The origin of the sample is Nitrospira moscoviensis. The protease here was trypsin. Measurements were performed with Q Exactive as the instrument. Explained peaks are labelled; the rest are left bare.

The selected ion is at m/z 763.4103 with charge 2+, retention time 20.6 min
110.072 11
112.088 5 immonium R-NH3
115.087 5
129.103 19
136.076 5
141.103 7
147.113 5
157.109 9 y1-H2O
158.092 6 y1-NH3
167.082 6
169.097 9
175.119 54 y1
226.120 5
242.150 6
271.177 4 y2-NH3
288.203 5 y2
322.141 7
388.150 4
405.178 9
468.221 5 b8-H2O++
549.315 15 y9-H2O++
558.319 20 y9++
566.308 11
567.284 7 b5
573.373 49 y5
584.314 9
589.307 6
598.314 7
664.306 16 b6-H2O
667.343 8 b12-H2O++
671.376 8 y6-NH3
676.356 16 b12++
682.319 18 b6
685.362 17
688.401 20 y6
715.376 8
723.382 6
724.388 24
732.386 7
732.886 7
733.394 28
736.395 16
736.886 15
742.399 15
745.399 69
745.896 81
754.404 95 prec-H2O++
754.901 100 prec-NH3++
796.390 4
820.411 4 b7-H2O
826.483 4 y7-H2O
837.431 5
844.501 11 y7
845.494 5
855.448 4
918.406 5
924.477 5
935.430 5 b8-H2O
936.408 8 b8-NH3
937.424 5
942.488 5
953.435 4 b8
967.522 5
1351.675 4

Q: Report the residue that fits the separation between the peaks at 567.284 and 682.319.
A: Gap of 115.035 observed, consistent with residue mass 115.027 for aspartate (D).

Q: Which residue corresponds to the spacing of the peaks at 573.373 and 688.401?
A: A difference of 115.028 is observed; it matches aspartate (D), residue mass 115.027.

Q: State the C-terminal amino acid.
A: Arginine, R.

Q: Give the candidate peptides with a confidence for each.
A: (pyro)-QLADRDRDLTALR
Estimated confidence: 99%

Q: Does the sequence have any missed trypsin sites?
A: The sequence shows 2: after R5 and R7.